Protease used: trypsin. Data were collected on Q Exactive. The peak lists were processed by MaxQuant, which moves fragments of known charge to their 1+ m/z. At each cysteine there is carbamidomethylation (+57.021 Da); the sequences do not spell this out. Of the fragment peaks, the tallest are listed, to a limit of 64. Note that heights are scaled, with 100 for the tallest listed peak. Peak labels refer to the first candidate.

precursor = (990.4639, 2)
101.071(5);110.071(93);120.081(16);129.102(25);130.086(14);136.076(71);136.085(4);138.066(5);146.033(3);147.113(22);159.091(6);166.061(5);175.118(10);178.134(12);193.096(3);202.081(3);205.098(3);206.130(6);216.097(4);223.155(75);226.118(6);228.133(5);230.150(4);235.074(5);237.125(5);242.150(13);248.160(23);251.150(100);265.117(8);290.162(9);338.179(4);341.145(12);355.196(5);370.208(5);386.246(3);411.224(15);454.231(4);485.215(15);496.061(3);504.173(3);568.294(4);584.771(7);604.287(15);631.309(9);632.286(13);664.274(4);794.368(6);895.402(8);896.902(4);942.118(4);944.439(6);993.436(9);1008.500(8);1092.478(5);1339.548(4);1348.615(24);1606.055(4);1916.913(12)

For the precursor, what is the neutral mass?
In daltons, 1978.913, from (m/z − 1.00728) × 2.

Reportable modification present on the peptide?
Yes, this peptide carries oxidation on M4.

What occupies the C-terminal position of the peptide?
Residue: lysine (K).

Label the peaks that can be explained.
- 101.071: imm Q
- 110.071: imm H
- 120.081: imm F
- 129.102: y1-H2O+
- 130.086: y1-NH3+
- 136.076: imm Y
- 147.113: y1+
- 223.155: a2+
- 226.118: internal-PQ
- 230.150: y2-H2O+
- 235.074: internal-SM[+15.9949]
- 248.160: y2+
- 251.150: b2+
- 265.117: internal-TY
- 338.179: b3+
- 341.145: internal-PQD
- 411.224: y3+
- 454.231: internal-PQDL
- 485.215: b4+
- 584.771: b10-H2O++
- 604.287: a5+
- 631.309: y5+
- 632.286: b5+
- 794.368: y6+
- 895.402: y7+
- 1008.500: y8+
- 1348.615: y11+

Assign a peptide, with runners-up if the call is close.
HLSM[+15.9949]FPQDLTYGYYTK - secure

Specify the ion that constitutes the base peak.
m/z 251.150: b2+, the first 2 residues (HL), charge 1+.

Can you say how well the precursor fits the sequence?
m/z (calc) = 990.4640; error = -0.1 ppm.

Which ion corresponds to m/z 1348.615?
The identity of the m/z 1348.615 peak is y11+: the last 11 residues (PQDLTYGYYTK), charge 1+.